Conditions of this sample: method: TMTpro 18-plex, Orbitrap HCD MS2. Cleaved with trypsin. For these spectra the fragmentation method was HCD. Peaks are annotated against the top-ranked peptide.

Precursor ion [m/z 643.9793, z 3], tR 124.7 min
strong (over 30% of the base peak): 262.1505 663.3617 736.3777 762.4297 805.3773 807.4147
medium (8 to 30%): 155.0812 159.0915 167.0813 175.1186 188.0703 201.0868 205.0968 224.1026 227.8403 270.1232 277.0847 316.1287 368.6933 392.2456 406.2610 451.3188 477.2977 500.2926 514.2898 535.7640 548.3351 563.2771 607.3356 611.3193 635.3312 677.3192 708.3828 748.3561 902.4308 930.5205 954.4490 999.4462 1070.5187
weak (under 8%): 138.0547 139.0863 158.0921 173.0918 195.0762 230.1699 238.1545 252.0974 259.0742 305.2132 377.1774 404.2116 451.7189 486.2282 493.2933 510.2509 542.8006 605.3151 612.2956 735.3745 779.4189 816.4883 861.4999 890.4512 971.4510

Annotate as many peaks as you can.
y1 at 175.1186, y2 at 262.1505, y3 at 377.1774, y5 at 563.2771, y6 at 677.3192, y7 at 748.3561, y8 at 805.3773, y9 at 902.4308, y9^2 at 451.7189, b1 at 406.2610, b2 at 477.2977, b3 at 548.3351, b4 at 663.3617, b5 at 762.4297, b6 at 861.4999, y1-NH3 at 158.0921, y10-H3PO4 at 971.4510, y10-H3PO4^2 at 486.2282, y11-H3PO4 at 1070.5187, y11-H3PO4^2 at 535.7640, b7-H3PO4 at 930.5205, precursor-H3PO4^3 at 611.3193, int PG at 155.0812, whole tag at 305.2132

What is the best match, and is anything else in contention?
[TMTpro]-TAADVVS[Phospho]PGANSVDSR (confidence 99%)

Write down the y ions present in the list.
y1, y2, y3, y5, y6, y7, y8 and y9.

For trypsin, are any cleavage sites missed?
The peptide contains none.